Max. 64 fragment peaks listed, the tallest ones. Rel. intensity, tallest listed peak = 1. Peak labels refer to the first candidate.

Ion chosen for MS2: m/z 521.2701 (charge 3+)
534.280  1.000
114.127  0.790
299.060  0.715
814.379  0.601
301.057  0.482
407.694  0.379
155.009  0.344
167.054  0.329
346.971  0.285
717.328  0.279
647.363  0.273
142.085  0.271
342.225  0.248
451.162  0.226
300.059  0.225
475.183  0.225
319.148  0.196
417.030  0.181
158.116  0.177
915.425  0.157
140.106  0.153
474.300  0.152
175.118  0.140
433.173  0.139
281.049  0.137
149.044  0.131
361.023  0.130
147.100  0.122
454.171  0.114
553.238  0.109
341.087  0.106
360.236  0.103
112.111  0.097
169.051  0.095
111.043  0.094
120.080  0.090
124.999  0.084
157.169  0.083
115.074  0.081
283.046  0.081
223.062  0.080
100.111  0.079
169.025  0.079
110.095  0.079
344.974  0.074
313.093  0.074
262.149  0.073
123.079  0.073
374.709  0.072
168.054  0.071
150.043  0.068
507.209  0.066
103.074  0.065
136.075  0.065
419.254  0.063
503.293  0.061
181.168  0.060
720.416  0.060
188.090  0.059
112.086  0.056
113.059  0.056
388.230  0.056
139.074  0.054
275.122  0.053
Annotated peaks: imm. R-NH3 at 112.086; imm. Y at 136.075; y(1) at 175.118; y(2) at 262.149; y(6)²⁺ at 407.694; b(1) at 419.254; int. PY[+79.9663]L at 454.171; y(4) at 474.300; b(2) at 534.280; int. PY[+79.9663]LV at 553.238; b(3) at 647.363; y(5) at 717.328; y(6) at 814.379; y(7) at 915.425
Hits:
1. [+304.2071]-NDITPY[+79.9663]LVSR (0.99)
Molecular formula: C60[13C]7H110N15[15N]2O23P
Cleavages seen: 8 of 9
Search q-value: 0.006
From protein: Serine/threonine-protein kinase PRP4 homolog (PRP4K, Q13523)
Protein positions: 844-853
Organism: Homo sapiens
Observed mass: 1560.788 Da
Stretches of unproven order: L7-V8

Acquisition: Sample source (organism): Homo sapiens. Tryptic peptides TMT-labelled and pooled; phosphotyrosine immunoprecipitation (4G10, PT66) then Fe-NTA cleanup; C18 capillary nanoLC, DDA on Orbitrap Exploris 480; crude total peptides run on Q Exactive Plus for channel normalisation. The sample: strain: SW1990; material: pancreatic cancer cells. The protease used was trypsin. The instrument in this experiment was Orbitrap Exploris 480; ions were fragmented by HCD.